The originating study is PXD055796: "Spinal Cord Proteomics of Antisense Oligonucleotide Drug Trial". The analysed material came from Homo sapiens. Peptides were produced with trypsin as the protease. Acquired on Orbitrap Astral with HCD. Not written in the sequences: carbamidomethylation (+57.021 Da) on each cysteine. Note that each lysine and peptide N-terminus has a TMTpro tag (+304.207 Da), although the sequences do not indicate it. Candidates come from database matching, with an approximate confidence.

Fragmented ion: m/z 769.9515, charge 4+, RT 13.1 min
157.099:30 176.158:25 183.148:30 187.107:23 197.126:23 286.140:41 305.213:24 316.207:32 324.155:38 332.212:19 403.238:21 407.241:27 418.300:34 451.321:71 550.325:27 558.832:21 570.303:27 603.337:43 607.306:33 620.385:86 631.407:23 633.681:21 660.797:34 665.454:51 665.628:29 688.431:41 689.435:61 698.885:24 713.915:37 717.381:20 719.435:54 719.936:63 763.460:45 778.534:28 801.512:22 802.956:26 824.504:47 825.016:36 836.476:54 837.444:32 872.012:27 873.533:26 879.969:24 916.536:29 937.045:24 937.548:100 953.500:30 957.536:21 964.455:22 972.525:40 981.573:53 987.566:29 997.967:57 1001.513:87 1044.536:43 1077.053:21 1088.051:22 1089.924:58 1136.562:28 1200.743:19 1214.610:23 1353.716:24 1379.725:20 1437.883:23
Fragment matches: 451.32 = y1 +K | 665.45 = y3 +TL | 778.53 = y4 +L | 620.39 = y8++ | 1437.88 = y10 +PT | 719.44 = y10++ | 824.50 = y12++ +PL | 937.55 = y14++ +PE | 665.63 = y23++++ | 418.30 = b1 +I | 631.41 = b4 +AAA | 688.43 = b5 +G | 801.51 = b6 +L | 916.54 = b7 +D | 286.14 = internal GLD | 324.16 = internal PEP | 305.21 = tag ion | 719.94 = y10++ iso1
Putative IDs:
1. IAAAGLDVTSPEPLPTNHPLLTLK: 99%
Elemental formula: C128[13C]14H236N30[15N]4O40
Cleavages seen: 12 of 23
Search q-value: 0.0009
From protein: Glyoxylate reductase/hydroxypyruvate reductase (GRHPR, Q9UBQ7)
Protein positions: 263-286